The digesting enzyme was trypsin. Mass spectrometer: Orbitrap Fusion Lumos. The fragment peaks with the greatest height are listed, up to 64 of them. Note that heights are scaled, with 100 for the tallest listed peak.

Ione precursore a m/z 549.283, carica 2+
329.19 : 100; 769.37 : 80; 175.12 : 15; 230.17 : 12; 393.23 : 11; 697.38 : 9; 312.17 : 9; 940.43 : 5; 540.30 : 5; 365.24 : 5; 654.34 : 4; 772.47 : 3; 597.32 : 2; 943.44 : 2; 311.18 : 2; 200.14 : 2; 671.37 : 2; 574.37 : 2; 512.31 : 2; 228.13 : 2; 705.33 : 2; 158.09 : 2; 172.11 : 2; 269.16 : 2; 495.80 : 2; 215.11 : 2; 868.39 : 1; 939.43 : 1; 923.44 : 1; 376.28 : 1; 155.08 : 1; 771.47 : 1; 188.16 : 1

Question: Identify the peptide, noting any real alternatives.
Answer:
#1 (tmt)-YFGGDPGR: 99%

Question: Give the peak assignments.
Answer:
m/z 175.12: y(1)
m/z 329.19: y(3)
m/z 705.33: y(7)
m/z 393.23: b(1)
m/z 540.30: b(2)
m/z 597.32: b(3)
m/z 654.34: b(4)
m/z 769.37: b(5)
m/z 923.44: b(7)
m/z 158.09: y(1)-NH3
m/z 215.11: y(2)-NH3
m/z 311.18: y(3)-H2O
m/z 312.17: y(3)-NH3
m/z 365.24: a(1)
m/z 512.31: a(2)
m/z 155.08: internal-PG
m/z 230.17: cleaved tag

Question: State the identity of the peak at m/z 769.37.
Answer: The peak at m/z 769.37 is assigned to b(5), which represents the first 5 residues (YFGGD), charge 1+.

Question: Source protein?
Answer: Carboxylic ester hydrolase (CES2, A0ABI7W7D5), residues 233 to 240.